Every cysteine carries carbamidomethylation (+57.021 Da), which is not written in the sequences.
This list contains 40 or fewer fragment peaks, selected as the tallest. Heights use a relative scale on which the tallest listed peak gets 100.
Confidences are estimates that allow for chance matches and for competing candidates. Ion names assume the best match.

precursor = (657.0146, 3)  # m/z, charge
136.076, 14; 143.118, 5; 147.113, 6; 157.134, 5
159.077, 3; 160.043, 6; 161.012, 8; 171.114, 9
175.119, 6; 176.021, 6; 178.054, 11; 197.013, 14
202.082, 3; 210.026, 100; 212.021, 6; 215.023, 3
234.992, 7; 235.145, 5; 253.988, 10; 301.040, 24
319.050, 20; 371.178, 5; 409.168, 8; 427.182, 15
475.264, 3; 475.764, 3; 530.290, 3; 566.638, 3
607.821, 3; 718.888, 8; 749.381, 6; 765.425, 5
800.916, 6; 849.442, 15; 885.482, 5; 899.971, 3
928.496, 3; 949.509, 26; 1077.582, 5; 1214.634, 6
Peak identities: {"imm(Y)": 136.076, "a2": 143.118, "b2": 171.114, "y1": 175.119, "int PCL": 371.178, "y8++": 475.264, "y8++ isotope": 475.764, "y9-H2O++": 530.290, "y14+++": 566.638, "y10++": 607.821, "int PCLIHQ": 749.381, "y6": 765.425, "y13++": 800.916, "y14++": 849.442, "y15++": 899.971, "y16++": 928.496, "y8": 949.509, "y9": 1077.582, "y10": 1214.634}
Candidate: LGTPCLIHQPSYSLINR (confident)
Modified residues: only the fixed ones
Theoretical neutral mass: 1968.0251 Da
Mass error: -1.6 ppm
Matched intensity: 32%
Cleavages seen: 9 of 16
Neutral mass: 1968.022 Da

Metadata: enzyme=trypsin. The mass spectrometer used for acquisition was Q Exactive.